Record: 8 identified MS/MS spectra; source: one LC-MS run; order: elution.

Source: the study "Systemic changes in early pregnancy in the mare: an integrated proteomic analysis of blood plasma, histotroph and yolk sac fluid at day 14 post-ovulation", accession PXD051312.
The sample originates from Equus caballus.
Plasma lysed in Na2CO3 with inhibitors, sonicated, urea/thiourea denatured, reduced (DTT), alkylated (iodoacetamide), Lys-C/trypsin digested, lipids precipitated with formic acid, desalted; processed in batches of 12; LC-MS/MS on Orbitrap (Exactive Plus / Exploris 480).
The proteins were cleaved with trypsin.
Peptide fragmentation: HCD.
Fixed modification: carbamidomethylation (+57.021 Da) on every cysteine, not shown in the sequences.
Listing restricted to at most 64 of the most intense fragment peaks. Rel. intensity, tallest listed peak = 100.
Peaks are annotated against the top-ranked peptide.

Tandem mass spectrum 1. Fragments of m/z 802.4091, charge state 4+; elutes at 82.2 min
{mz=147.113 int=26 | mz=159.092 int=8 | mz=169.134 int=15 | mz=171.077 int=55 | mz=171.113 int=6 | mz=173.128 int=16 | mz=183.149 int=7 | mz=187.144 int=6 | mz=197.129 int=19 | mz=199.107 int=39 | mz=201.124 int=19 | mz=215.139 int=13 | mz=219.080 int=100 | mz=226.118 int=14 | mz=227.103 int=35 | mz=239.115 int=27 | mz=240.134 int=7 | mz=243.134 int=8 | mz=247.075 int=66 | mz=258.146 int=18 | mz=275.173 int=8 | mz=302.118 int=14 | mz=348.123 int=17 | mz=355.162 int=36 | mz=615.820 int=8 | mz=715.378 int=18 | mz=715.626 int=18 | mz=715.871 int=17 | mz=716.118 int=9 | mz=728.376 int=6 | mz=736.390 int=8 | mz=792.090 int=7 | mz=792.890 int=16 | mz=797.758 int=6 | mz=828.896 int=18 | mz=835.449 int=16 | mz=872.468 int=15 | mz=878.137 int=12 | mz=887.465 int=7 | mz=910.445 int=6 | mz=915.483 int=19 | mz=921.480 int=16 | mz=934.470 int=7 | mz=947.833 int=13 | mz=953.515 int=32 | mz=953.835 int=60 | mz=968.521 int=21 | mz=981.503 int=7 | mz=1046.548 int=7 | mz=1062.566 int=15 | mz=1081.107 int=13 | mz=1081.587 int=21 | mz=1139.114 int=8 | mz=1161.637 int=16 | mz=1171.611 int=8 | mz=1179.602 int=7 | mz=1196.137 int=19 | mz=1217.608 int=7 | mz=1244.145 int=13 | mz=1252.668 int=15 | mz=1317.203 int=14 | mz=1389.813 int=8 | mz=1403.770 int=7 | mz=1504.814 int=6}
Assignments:
y1 +K: 147.113
y2 +Q: 275.173
y9: 1062.566
y10 +V: 1161.637
y12 +EI: 1403.770
y13 +T: 1504.814
y18(2+): 1081.107
y20(2+) +DD: 1196.137
y20(3+): 797.758
y21(2+) +L: 1252.668
y21(3+): 835.449
y22(3+) +Q: 878.137
y24(3+) +PE: 953.515
y24(4+): 715.378
b2 +DM: 247.075
b3 +T: 348.123
y2-NH3: 258.146
y21-NH3(2+): 1244.145
a2: 219.080
int(PEQ): 355.162
y24(4+) iso1: 715.626
y24(4+) iso2: 715.871
y24(4+) iso3: 716.118
Plausible peptides:
#1 DMTPEQLDDILRHHTEIVFARTSPQQK as its M+1 isotope - 98%
Chemical formula: C138H221N41O45S
Theoretical neutral mass: 3204.5986 Da
Backbone bonds with an ion: 12 of 26

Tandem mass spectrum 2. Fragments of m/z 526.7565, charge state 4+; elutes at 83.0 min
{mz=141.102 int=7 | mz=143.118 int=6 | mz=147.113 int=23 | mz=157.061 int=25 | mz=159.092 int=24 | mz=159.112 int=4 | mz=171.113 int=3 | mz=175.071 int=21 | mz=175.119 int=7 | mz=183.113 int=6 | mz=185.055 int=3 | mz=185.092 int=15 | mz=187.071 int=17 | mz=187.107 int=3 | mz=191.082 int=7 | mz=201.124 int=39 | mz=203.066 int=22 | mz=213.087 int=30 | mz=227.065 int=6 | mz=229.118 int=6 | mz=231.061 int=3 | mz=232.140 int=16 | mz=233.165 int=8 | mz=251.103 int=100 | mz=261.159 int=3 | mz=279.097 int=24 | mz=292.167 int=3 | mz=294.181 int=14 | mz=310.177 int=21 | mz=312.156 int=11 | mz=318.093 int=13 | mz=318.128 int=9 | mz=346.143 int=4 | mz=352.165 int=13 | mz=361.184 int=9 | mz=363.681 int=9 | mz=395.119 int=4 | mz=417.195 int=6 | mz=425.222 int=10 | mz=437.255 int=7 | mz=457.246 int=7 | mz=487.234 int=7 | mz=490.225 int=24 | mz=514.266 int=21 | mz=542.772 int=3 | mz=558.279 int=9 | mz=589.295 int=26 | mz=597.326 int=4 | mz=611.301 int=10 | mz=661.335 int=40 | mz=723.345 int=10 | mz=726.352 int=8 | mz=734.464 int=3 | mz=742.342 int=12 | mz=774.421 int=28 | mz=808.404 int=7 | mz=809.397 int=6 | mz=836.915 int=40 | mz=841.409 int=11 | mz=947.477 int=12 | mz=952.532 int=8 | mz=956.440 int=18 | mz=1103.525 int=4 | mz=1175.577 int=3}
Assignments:
y1 +R: 175.119
y2 +G: 232.140
y3 +E: 361.184
y4 +E: 490.225
y5 +V: 589.295
y6 +H: 726.352
y6(2+): 363.681
y8 +TE: 956.440
y11(2+) +WRF: 723.345
y13(2+) +GL: 808.404
y14(2+) +G: 836.915
y14(3+): 558.279
b2 +SD: 203.066
b3 +D: 318.093
b2-H2O: 185.055
a2: 175.071
imm(W): 159.092
Plausible peptides:
#1 SDDLGGLWRFTEHVEEGR as its M+1 isotope - 90%
Chemical formula: C91H135N27O31
Theoretical neutral mass: 2101.9817 Da
Backbone bonds with an ion: 12 of 17

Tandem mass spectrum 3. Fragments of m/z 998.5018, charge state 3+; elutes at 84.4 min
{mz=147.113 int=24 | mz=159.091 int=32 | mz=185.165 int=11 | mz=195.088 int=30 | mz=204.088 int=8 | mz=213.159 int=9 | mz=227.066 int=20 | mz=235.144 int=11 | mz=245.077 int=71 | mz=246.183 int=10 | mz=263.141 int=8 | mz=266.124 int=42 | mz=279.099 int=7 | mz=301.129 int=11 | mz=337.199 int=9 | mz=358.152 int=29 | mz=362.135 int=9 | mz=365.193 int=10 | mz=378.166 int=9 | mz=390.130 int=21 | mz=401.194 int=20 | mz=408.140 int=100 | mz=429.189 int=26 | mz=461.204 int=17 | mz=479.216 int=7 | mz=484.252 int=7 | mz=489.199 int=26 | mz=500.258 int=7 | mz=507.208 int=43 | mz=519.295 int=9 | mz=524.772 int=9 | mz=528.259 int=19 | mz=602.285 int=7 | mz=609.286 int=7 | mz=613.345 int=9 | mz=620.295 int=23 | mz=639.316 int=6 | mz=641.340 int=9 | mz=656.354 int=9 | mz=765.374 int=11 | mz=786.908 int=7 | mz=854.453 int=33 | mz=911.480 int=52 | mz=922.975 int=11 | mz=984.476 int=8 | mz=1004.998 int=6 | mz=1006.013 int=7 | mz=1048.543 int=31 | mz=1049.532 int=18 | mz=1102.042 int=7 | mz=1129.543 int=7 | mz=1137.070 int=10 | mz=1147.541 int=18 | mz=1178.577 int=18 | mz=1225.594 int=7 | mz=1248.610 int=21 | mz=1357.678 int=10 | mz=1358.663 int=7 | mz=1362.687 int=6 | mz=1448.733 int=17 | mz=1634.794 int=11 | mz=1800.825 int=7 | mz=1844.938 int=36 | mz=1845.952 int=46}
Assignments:
y1 +K: 147.113
y2 +V: 246.183
y4 +CL: 519.295
y5 +H: 656.354
y7 +PT: 854.453
y8 +G: 911.480
y9 +H: 1048.543
y9(2+): 524.772
y11 +AE: 1248.610
y13 +SI: 1448.733
y14 +W: 1634.794
y16 +PI: 1844.938
y16(2+): 922.975
y20(2+): 1137.070
b2 +ED: 245.077
b3 +Y: 408.140
b4 +V: 507.208
b5 +L: 620.295
b9: 984.476
b10 +Y: 1147.541
b12 +PI: 1357.678
b2-H2O: 227.066
b3-H2O: 390.130
b4-H2O: 489.199
b5-H2O: 602.285
b10-H2O: 1129.543
a4: 479.216
int(VL-CO): 185.165
int(GH): 195.088
int(VL): 213.159
int(YV-CO): 235.144
int(YV): 263.141
int(AGH): 266.124
int(DY): 279.099
int(HY): 301.129
int(GHY): 358.152
int(VAGH): 365.193
int(DYV): 378.166
int(AGHY): 429.189
int(PIWS): 484.252
imm(W): 159.091
y16 iso1: 1845.952
Plausible peptides:
#1 EDYVLVAGHYPIWSIAEHGPTHCLVK as its M+2 isotope - 99%
Chemical formula: C138H203N35O38S
Theoretical neutral mass: 2990.4749 Da
Backbone bonds with an ion: 17 of 25

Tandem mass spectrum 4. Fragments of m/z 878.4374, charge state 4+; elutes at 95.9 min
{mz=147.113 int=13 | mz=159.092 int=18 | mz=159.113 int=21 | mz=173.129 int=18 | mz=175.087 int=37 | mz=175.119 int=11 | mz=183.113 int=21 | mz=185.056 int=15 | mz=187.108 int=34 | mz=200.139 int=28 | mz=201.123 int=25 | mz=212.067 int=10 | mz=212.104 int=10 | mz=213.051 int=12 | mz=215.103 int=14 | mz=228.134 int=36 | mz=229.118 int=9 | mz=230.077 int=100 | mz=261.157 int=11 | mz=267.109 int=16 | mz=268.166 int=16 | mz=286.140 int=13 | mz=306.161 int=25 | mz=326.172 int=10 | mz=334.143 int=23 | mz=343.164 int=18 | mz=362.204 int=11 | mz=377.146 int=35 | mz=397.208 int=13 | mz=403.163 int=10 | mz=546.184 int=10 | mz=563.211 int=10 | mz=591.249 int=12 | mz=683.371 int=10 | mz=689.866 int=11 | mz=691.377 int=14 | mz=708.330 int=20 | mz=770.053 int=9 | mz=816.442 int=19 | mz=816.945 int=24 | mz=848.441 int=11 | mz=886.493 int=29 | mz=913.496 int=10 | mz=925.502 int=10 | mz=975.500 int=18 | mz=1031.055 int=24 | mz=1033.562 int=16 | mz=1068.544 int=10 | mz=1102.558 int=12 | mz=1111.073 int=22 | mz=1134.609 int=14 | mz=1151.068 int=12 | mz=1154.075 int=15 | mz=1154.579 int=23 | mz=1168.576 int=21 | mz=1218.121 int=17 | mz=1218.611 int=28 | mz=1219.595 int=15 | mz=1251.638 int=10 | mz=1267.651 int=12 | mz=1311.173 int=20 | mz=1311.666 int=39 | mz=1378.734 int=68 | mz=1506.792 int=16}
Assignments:
y1 +K: 147.113
y8: 886.493
y9 +F: 1033.562
y10 +T: 1134.609
y12 +PF: 1378.734
y12(2+): 689.866
y13 +Q: 1506.792
y18(2+): 1031.055
y19(2+) +C: 1111.073
y20(2+) +D: 1168.576
y21(2+) +V: 1218.121
y22(2+) +V: 1267.651
y23(2+) +S: 1311.173
b2 +DN: 230.077
b3 +F: 377.146
b5 +AD: 563.211
y2-NH3: 187.108
y19-NH3(2+): 1102.558
b2-H2O: 212.067
b2-NH3: 213.051
b5-NH3: 546.184
int(VQ-CO): 200.139
int(DL-CO): 201.123
int(DV): 215.103
int(VQ): 228.134
int(DL): 229.118
int(ADV): 286.140
int(PDL): 326.172
int(FAD): 334.143
int(DVQ): 343.164
int(PDLTKQ): 683.371
y23(2+) iso1: 1311.666
Plausible peptides:
#1 DNFADVQVSVVDCPDLTKQPFTFPVRGICGK as its M+1 isotope - 99%
Chemical formula: C155H241N41O48S2
Theoretical neutral mass: 3508.7119 Da
Backbone bonds with an ion: 15 of 30

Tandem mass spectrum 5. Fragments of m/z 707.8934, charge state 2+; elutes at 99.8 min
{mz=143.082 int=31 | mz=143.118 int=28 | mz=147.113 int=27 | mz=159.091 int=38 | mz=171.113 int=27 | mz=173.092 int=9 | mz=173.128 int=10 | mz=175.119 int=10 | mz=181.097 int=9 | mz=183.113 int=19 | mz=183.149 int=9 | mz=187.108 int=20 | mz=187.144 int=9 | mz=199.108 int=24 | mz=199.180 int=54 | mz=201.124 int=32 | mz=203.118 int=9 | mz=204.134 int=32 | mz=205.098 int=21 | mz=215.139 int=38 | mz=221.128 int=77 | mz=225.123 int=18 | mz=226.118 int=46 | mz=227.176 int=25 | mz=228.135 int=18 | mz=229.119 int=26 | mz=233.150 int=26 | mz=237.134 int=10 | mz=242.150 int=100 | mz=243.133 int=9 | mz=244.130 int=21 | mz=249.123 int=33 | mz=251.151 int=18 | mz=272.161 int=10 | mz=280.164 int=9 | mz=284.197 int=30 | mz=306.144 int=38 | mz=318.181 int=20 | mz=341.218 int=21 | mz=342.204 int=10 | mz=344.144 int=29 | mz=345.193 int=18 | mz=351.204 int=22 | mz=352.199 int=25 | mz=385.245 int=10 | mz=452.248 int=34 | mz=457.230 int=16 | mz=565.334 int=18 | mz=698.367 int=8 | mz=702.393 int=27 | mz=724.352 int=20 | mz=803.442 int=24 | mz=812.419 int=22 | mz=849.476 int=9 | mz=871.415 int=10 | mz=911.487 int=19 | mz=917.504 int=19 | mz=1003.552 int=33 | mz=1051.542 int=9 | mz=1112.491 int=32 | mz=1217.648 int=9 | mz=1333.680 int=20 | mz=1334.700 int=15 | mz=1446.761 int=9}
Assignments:
y2 +LT: 233.150
b2 +LQ: 242.150
b3 +V: 341.218
b6 +ELD: 698.367
b7 +N: 812.419
b8 +V: 911.487
y2-H2O: 215.139
y4-H2O: 385.245
b2-NH3: 225.123
b4-H2O: 452.248
b5-H2O: 565.334
b10-H2O: 1051.542
int(TGL): 272.161
int(GLL): 284.197
int(VEL): 342.204
int(VELD): 457.230
Plausible peptides:
#1 LQVELDNVTGLLT - 99%
Chemical formula: C62H107N15O22
Theoretical neutral mass: 1413.7715 Da
Backbone bonds with an ion: 6 of 12

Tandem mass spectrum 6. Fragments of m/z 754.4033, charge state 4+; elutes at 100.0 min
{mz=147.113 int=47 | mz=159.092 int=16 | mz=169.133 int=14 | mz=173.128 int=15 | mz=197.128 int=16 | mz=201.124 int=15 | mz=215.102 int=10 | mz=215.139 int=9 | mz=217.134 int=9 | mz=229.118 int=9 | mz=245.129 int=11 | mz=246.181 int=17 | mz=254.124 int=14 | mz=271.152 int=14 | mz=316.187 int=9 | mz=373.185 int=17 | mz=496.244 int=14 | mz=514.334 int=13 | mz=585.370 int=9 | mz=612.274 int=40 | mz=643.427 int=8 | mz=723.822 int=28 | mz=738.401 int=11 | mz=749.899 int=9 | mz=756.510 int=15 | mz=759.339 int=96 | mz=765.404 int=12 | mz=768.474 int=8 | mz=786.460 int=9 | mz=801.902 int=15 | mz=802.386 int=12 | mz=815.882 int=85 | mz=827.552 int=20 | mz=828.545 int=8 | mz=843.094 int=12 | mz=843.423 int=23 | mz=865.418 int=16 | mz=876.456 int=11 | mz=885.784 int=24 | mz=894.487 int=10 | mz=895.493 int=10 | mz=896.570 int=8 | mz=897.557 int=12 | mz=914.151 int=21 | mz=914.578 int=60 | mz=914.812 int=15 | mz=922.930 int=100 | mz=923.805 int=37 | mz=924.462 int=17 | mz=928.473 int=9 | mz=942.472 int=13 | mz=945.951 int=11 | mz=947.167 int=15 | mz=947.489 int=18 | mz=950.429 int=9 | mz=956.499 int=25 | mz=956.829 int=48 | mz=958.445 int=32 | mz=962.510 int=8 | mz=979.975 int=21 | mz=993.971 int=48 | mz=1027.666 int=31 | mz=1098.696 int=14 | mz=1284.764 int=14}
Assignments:
y1 +K: 147.113
y2 +V: 246.181
y5 +RQL: 643.427
y6 +L: 756.510
y7 +A: 827.552
y8 +S: 914.578
y9 +L: 1027.666
y9(2+): 514.334
y10 +A: 1098.696
y11(2+) +A: 585.370
y12 +D: 1284.764
b2 +NR: 271.152
b5 +PED: 612.274
b13(2+): 723.822
b14(2+) +A: 759.339
b15(2+) +I: 815.882
b16(2+) +V: 865.418
b17(2+) +D: 922.930
b18(2+) +A: 958.445
b19(2+) +A: 993.971
b24(3+): 843.094
b25(3+) +Q: 885.784
b27(3+) +LV: 956.499
y8-H2O: 896.570
y8-NH3: 897.557
b2-NH3: 254.124
parent-NH3(4+): 749.899
int(LS-CO): 173.128
int(LS): 201.124
int(VD): 215.102
b24(3+) iso1: 843.423
b27(3+) iso1: 956.829
Plausible peptides:
#1 NRPEDYQGGRSGEAIVDAALSALRQLVK as its M+1 isotope - 99%
Chemical formula: C128H213N41O43
Theoretical neutral mass: 3012.5741 Da
Backbone bonds with an ion: 17 of 27

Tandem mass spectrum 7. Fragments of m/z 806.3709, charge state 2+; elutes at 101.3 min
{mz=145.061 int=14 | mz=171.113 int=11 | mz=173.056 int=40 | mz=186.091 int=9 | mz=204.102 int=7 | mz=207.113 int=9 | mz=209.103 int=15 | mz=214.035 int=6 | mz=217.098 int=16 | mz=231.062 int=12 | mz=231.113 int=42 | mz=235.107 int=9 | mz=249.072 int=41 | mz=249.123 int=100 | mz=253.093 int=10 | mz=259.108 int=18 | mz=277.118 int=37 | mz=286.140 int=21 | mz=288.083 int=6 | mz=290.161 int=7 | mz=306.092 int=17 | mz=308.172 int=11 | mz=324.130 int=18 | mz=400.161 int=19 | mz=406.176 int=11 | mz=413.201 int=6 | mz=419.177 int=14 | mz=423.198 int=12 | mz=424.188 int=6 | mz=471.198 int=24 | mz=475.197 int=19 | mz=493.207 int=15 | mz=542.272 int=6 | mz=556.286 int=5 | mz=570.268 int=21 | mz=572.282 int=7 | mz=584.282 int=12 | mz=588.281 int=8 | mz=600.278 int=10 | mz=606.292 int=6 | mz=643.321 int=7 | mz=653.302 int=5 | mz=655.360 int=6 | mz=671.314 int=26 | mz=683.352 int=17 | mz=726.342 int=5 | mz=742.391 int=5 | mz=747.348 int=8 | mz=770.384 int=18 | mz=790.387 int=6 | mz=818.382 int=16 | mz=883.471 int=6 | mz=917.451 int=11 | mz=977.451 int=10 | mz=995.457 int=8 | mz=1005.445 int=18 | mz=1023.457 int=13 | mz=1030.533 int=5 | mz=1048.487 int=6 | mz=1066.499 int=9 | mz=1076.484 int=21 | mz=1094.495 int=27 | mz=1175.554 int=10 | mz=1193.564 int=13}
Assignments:
y2 +DD: 249.072
y3 +G: 306.092
y4 +L: 419.177
y7 +HAV: 726.342
b2 +EF: 277.118
b3 +F: 424.188
b8: 1023.457
b9 +A: 1094.495
b10 +V: 1193.564
y2-H2O: 231.062
y3-H2O: 288.083
b2-H2O: 259.108
b3-H2O: 406.176
b4-H2O: 493.207
b5-H2O: 606.292
b8-H2O: 1005.445
b9-H2O: 1076.484
b10-H2O: 1175.554
b10-H2O(2+): 588.281
a2: 249.123
a8: 995.457
a9: 1066.499
int(GD-CO): 145.061
int(AV): 171.113
int(GD): 173.056
int(FS-CO): 207.113
int(HA): 209.103
int(FS-H2O): 217.098
int(FS): 235.107
int(DH): 253.093
int(LGD): 286.140
int(HAV): 308.172
int(DHA): 324.130
int(FDH): 400.161
int(DHAV): 423.198
int(FDHA): 471.198
Plausible peptides:
#1 EFFSLFDHAVLGDD - 99%
Chemical formula: C75H102N16O24
Theoretical neutral mass: 1610.7253 Da
Backbone bonds with an ion: 8 of 13

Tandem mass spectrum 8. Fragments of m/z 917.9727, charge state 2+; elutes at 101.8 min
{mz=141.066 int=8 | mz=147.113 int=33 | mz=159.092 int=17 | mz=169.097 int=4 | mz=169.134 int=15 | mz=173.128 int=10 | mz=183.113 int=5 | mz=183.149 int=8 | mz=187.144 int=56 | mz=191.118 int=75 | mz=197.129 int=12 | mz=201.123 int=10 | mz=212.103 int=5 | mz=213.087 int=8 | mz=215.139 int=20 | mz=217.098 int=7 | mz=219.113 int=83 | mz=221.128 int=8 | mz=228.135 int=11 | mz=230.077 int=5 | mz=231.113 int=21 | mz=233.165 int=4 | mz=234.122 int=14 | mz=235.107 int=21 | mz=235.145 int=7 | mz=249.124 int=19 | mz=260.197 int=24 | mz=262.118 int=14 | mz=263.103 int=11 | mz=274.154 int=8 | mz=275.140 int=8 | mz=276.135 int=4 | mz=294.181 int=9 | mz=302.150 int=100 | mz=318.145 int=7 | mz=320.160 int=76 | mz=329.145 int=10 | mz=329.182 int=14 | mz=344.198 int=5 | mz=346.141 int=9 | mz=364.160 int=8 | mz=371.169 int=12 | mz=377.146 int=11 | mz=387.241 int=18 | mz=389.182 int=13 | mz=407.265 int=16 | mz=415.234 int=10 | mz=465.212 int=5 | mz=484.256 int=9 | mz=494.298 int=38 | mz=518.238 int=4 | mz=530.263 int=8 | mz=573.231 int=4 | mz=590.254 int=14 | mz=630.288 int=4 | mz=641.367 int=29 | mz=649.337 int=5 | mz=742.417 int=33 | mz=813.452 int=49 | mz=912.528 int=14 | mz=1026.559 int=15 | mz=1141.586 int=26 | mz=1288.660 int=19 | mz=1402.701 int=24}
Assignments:
y1 +K: 147.113
y2 +L: 260.197
y3 +F: 407.265
y4 +S: 494.298
y5 +F: 641.367
y6 +T: 742.417
y7 +A: 813.452
y8 +V: 912.528
y9 +N: 1026.559
y10 +D: 1141.586
y11 +F: 1288.660
y12 +N: 1402.701
b2 +AF: 219.113
b3 +T: 320.160
b3-H2O: 302.150
b4-H2O: 415.234
b5-NH3: 530.263
a2: 191.118
int(TI-CO): 187.144
int(TI-H2O): 197.129
int(TI): 215.139
int(FS-H2O): 217.098
int(FT-CO): 221.128
int(IN): 228.135
int(DN): 230.077
int(FT-H2O): 231.113
int(NF-CO): 234.122
int(FS): 235.107
int(FT): 249.124
int(NF): 262.118
int(FD): 263.103
int(DNV): 329.145
int(TIN): 329.182
int(NFD): 377.146
Plausible peptides:
#1 AFTINFDNVATFSFLK - 99%
Chemical formula: C88H127N19O24
Theoretical neutral mass: 1833.9301 Da
Backbone bonds with an ion: 14 of 15